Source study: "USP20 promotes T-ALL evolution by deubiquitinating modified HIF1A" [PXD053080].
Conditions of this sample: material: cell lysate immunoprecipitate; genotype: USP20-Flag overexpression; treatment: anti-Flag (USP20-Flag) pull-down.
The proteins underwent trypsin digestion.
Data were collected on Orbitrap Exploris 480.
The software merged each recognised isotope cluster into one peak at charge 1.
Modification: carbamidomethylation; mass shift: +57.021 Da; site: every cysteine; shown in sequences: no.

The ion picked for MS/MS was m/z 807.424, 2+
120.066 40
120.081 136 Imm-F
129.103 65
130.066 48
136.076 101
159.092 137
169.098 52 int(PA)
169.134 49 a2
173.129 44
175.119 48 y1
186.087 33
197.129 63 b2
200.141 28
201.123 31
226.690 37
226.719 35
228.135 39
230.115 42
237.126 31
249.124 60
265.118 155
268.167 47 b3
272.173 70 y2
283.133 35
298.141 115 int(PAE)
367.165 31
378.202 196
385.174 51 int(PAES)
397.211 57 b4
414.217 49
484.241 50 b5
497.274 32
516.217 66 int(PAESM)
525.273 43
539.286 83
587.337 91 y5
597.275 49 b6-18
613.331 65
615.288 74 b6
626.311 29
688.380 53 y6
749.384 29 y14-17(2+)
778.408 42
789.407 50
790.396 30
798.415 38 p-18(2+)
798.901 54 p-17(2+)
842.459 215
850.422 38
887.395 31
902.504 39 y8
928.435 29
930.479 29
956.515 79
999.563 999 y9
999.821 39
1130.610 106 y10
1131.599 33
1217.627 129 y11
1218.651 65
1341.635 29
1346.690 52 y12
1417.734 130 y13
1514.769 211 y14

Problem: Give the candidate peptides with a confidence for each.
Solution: VPAESMPTLTPAFPR
Chance of being right: 99%
Lower-ranked matches: n/a

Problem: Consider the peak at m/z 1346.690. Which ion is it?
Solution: That peak, m/z 1346.690, is y12: the last 12 residues (ESMPTLTPAFPR), charge 1+.

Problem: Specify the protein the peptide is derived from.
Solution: Lysine-specific demethylase 3B (KDM3B, Q7LBC6), residues 593 to 607.

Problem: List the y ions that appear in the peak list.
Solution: y1, y2, y5, y6, y8, y9, y10, y11, y12, y13 and y14.

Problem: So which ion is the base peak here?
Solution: Identity of m/z 999.563: y9 - the last 9 residues (PTLTPAFPR), charge 1+.